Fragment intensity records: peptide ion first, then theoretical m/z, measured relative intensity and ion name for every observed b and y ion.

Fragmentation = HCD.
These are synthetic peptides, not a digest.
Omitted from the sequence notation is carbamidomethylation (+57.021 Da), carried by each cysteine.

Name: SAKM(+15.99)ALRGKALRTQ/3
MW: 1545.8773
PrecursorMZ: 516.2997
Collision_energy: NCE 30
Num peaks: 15
147.076 147 y1
159.076 140 b2
287.171 54 b3
387.718 76 b7 2+
465.286 127 y8 2+
480.276 97 b9 2+
515.795 315 b10 2+
517.309 52 y4
521.828 81 y9 2+
557.346 440 y10 2+
588.346 126 y5
630.864 999 y11 2+
694.911 645 y12 2+
730.430 34 y13 2+
773.463 74 y7

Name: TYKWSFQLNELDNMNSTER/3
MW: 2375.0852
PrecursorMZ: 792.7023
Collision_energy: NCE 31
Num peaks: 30
175.119 155 y1
265.118 151 b2
304.162 67 y2
393.213 103 b3
405.209 113 y3
407.200 10 b6 2+
471.229 92 b7 2+
492.241 272 y4
527.771 35 b8 2+
540.243 28 y9 2+
579.293 147 b4
584.793 40 b9 2+
606.284 620 y5
649.314 144 b10 2+
666.325 123 b5
718.328 22 y12 2+
737.325 317 y6
813.393 126 b6
851.368 605 y7
941.452 233 b7
966.395 999 y8
1054.536 118 b8
1056.494 63 y17 2+
1079.479 429 y9
1168.579 43 b9
1208.521 171 y10
1297.621 62 b10
1322.564 176 y11
1435.648 42 y12
1525.732 10 b12

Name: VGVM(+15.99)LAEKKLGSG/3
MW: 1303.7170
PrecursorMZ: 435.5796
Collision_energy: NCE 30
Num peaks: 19
157.097 145 b2
163.071 75 y2
220.093 21 y3
256.166 15 b3
333.177 16 y4
395.227 29 y8 2+
403.201 16 b4
461.272 89 y5
516.285 49 b5
525.287 369 y10 2+
543.323 51 b10 2+
571.834 326 b11 2+
574.821 168 y11 2+
589.367 94 y6
603.332 999 y12 2+
718.409 133 y7
789.446 196 y8
902.531 119 y9
1049.566 26 y10

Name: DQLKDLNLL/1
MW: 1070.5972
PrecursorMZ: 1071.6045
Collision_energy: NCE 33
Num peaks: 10
244.093 999 b2
245.186 11 y2
357.177 291 b3
485.272 82 b4
600.299 603 b5
713.383 371 b6
715.435 159 y6
827.426 146 b7
940.510 128 b8
956.578 17 y8

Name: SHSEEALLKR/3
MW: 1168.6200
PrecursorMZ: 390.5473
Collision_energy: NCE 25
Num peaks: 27
152.111 2 y2 2+
175.119 99 y1
208.653 70 y3 2+
225.098 472 b2
265.195 108 y4 2+
285.611 20 b5 2+
300.713 248 y5 2+
303.214 216 y2
312.130 41 b3
321.130 20 b6 2+
365.235 91 y6 2+
377.672 10 b7 2+
416.298 558 y3
429.756 68 y7 2+
434.214 2 b8 2+
441.173 58 b4
473.272 999 y8 2+
498.261 2 b9 2+
529.382 204 y4
541.801 43 y9 2+
570.215 181 b5
600.419 108 y5
641.253 271 b6
729.462 103 y6
754.337 58 b7
858.504 5 y7
867.421 2 b8